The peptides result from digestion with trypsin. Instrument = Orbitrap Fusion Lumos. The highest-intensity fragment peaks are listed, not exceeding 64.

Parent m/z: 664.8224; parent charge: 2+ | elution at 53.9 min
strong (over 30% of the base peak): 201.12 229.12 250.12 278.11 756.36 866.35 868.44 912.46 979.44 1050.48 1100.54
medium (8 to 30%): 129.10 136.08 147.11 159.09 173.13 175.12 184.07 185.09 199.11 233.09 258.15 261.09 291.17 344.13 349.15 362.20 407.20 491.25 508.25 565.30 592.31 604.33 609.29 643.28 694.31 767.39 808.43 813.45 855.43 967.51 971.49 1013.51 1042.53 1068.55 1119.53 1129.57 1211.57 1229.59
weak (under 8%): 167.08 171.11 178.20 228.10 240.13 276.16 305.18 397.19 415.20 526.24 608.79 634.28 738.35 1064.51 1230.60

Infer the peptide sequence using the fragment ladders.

The precursor m/z of 664.8224 at charge 2+ translates to a neutral mass of 1327.630 Da.

In the y series, reading runs from the C-terminus and begins at water plus a proton (19.018):
y1 147.11: +128.09 = K
y3 291.17: +144.06 = tentatively G + S, order unknown
y4 362.20: +71.03 = A
y5 491.25: +129.05 = E
y6 604.33: +113.08 = L/I
y7 767.39: +163.06 = Y
y8 868.44: +101.05 = T
y9 967.51: +99.07 = V
y10 1068.55: +101.04 = T
Last y -> MH+ (whole peptide): 260.09 = tentatively E + M, order unknown

So far the sequence reads {260.09}TVTYLEA{144.06}K, with masses in place of the unread parts. L stands for leucine or isoleucine, which have the same mass.

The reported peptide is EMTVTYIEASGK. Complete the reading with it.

EM accounts for the 260.09 gap (calc. 260.083).
SG accounts for the 144.06 gap (calc. 144.053).
Peptide mass: 1327.633 Da (calculated).

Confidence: 99%
Marked peaks: 147.11 is y1, 291.17 is y3, 362.20 is y4, 491.25 is y5, 604.33 is y6, 767.39 is y7, 868.44 is y8, 967.51 is y9, 1068.55 is y10, 261.09 is b2, 129.10 is y1-H2O, 344.13 is b3-H2O, 233.09 is a2, 136.08 is imm Y